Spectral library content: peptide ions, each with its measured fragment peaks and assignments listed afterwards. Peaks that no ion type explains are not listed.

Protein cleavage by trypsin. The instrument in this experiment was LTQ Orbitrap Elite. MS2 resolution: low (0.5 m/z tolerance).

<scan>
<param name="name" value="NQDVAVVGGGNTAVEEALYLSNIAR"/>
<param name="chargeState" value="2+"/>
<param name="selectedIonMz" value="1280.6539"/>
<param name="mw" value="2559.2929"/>
<masses>511.21 528.22 560.38 627.30 673.37 674.46 709.30 726.35 836.52 837.50 949.51 1020.65 1021.55 1095.63 1112.64 1149.78 1150.63 1260.63 1377.73 1448.69 1449.83 1549.71 1550.89 1720.89 1721.78 1724.89 1725.98 1777.78 1778.95 1834.89 1887.92 1933.98</masses>
<heights>14 10 15 10 48 15 9 9 100 31 23 57 14 13 9 20 24 10 17 40 22 14 8 9 7 9 10 19 16 81 10 36</heights>
<label>"b5-NH3" "b5" "y5" "b6" "y6" "y6 M+1" "b7-NH3" "b7" "y7" "y7 M+1" "y8" "y9" "y9 M+1" "b12-NH3" "b12" "y10" "y23-H2O++" "y11-H2O" "y12" "y13" "y13 M+1" "y14" "y14 M+1" "y16" "y16 M+1" "b18" "b18 M+1" "y17" "y17 M+1" "y18" "b19" "y19"</label>
</scan>
Match confidence: high, 99%

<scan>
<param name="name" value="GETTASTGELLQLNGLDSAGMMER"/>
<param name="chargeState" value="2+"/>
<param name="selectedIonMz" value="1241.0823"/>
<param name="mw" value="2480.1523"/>
<masses>435.21 781.31 824.47 896.40 897.26 929.36 947.45 1009.39 1042.57 1060.55 1066.49 1067.47 1163.56 1180.45 1188.53 1276.54 1293.60 1301.60 1302.57 1403.63 1404.60 1405.60 1415.63 1421.56 1422.72 1534.63 1535.70 1700.64 1833.80</masses>
<heights>6 43 19 48 9 7 8 15 19 6 60 11 8 100 17 11 95 34 6 8 45 13 23 98 10 67 20 9 22</heights>
<label>"y3" "y7" "y15++" "y8" "y8 M+1" "b10-H2O" "b10" "y9" "b11-H2O" "b11" "y10" "y10 M+1" "y11-NH3" "y11" "b12" "y12-NH3" "y12" "b13" "b13 M+1" "y13-H2O" "y13-NH3" "y13-NH3 M+1" "b14" "y13" "y13 M+1" "y14" "y14 M+1" "b17" "y17"</label>
</scan>
Match confidence: high, 99%

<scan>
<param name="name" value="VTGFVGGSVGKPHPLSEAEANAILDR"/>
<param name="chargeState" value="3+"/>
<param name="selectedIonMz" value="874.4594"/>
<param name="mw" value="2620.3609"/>
<masses>377.15 405.15 476.25 486.24 504.23 516.29 587.27 701.32 717.54 760.89 772.34 808.07 909.96 972.46 1002.54 1030.97 1060.05 1109.48 1110.05 1188.56 1189.58 1211.56 1223.62 1224.58 1398.64</masses>
<heights>10 9 6 10 5 5 6 9 5 6 13 22 25 11 7 17 100 57 29 15 10 19 12 19 15</heights>
<label>"a4" "b4" "a5" "b5-H2O" "b5" "y4" "y5" "y6" "b15++" "b16++" "y7" "y15-H2O++ or y24+++" "y17++" "y9" "y19++" "y20++" "y21++" "y22++" "b23++" "y11" "y11 M+1" "y24++" "b13" "b25++" "y13"</label>
</scan>
Match confidence: high, 99%

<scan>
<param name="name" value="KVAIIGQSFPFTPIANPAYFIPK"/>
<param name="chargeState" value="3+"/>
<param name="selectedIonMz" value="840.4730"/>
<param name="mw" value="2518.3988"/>
<masses>299.18 357.30 418.23 525.38 564.42 615.89 636.39 645.44 666.43 750.48 779.48 785.98 788.47 944.67 945.58 949.62 950.60 1020.60 1021.60 1082.57 1129.69 1133.71 1138.67 1188.85 1189.79 1230.77 1231.78 1272.77 1289.74 1331.80</masses>
<heights>5 4 10 15 9 100 13 24 18 13 20 20 44 50 19 57 34 45 34 7 16 12 36 13 12 81 60 6 53 9</heights>
<label>"b3" "y3" "y7++" "b5" "b6-H2O" "y11++" "b12-H2O++" "b12++" "y12++" "b14++" "b8-H2O or y14-H2O++" "b15++" "y14++" "b9" "b9 M+1" "y8" "y8 M+1" "y9" "y9 M+1" "b20++" "b21-H2O++" "y10" "b21++" "b11" "b11 M+1" "y11" "y11 M+1" "b12-NH3" "b12" "y12"</label>
</scan>
Match confidence: high, 99%